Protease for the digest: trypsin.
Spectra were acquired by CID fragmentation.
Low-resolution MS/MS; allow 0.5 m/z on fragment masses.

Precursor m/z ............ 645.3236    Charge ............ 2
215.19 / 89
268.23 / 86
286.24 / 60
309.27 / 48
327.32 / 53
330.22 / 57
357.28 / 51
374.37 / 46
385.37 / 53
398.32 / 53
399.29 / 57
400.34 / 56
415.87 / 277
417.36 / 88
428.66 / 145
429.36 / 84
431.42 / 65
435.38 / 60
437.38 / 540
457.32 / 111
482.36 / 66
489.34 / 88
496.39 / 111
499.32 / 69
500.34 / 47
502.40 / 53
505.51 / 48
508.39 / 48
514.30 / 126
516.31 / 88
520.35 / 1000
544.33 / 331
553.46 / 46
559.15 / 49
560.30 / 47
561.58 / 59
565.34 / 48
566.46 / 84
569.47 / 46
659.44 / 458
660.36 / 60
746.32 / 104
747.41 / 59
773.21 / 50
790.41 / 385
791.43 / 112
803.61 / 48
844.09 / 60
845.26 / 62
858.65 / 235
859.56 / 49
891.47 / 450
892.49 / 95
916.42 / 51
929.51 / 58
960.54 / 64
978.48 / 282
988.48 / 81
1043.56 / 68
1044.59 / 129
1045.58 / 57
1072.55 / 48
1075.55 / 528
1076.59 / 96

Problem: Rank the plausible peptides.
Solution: ITPSTMDPTQAK (99%)

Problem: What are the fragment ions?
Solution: 544.33 y5; 659.44 y6; 330.22 y6^2+; 790.41 y7; 891.47 y8; 978.48 y9; 1075.55 y10; 215.19 b2; 399.29 b4; 500.34 b5; 746.32 b7; 1072.55 b10; 429.36 y4-H2O; 437.38 y8-H2O^2+; 960.54 y9-H2O; 482.36 b5-H2O; 660.36 y6 isotope; 747.41 b7 isotope; 791.43 y7 isotope; 892.49 y8 isotope; 1076.59 y10 isotope